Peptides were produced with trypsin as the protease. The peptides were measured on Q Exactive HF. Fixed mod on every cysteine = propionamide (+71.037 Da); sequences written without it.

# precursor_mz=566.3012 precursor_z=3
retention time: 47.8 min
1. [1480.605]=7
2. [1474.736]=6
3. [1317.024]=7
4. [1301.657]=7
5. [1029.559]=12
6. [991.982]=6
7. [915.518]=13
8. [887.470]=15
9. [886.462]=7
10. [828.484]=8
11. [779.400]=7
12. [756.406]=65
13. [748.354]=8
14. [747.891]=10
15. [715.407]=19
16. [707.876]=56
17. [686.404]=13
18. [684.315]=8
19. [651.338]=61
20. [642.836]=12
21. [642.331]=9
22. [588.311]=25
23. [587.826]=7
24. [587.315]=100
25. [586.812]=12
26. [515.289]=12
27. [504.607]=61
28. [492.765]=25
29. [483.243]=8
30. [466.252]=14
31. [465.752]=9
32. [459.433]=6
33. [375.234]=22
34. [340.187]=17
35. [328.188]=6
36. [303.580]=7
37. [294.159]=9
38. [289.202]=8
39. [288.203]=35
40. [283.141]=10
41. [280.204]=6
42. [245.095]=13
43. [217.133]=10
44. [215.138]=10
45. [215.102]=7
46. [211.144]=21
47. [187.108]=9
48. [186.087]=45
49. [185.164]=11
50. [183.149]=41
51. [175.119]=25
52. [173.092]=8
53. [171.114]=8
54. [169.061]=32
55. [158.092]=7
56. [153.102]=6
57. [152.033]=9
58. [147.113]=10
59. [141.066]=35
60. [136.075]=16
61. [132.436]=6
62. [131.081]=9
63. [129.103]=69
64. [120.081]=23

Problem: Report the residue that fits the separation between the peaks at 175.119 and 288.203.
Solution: The spacing of 113.084 matches leucine or isoleucine (L/I), whose residue mass is 113.084.

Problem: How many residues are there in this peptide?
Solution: It contains 15 residues.

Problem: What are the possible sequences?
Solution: ANPLEE(me)NSLKPDSLR (85%); else ANPLE(me)ENSLKPDSLR (5%)
The site of the modification is ambiguous.

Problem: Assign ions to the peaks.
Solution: a2 158.092, b2-NH3 169.061, y1 175.119, int(PL-CO) 183.149, b2 186.087, int(PL) 211.144, b3 283.141, y2 288.203, y5 2+ 294.159, int(PLE) 340.187, y3 375.234, int(PLEE(me)) 483.243, y13 3+ 504.607, y9 2+ 515.289, y10 2+ 586.812, y5 587.315, y11-H2O 2+ 642.331, y11-NH3 2+ 642.836, y11 2+ 651.338, int(PLEE(me)NS) 684.315, y12 2+ 707.876, y6 715.407, y13-NH3 2+ 747.891, y13 2+ 756.406, y7 828.484, y8 915.518, y9 1029.559, y11 1301.657